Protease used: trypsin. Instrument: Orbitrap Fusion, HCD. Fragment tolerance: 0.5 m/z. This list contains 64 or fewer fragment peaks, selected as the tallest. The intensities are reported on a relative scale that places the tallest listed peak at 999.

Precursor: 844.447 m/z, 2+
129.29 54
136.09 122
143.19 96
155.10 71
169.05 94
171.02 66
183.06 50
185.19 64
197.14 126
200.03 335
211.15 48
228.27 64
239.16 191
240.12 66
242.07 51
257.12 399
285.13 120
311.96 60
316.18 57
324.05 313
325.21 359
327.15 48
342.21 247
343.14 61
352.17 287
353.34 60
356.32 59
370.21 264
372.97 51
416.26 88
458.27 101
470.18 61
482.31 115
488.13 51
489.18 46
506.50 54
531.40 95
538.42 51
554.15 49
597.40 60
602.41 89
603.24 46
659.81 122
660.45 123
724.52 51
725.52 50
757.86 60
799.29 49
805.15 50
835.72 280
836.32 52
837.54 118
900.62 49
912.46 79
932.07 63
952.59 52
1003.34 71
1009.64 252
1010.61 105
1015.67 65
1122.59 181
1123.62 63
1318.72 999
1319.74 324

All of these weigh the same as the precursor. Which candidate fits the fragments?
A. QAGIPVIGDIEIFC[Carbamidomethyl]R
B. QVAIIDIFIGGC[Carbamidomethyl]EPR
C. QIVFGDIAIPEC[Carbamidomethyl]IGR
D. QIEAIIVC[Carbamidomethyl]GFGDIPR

Best fit: A

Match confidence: almost certain
Annotation:
183.06  b(2)-NH3
200.03  b(2)
239.16  b(3)-H2O
257.12  b(3)
342.21  a(4)
352.17  b(4)-H2O
370.21  b(4)
482.31  y(3)
538.42  a(6)
602.41  y(10)-H2O²⁺
659.81  y(11)²⁺
724.52  y(5)
835.72  parent-H2O²⁺
837.54  y(6)
952.59  y(7)
1009.64  y(8)
1010.61  y(8)+i
1122.59  y(9)
1123.62  y(9)+i
1318.72  y(11)
1319.74  y(11)+i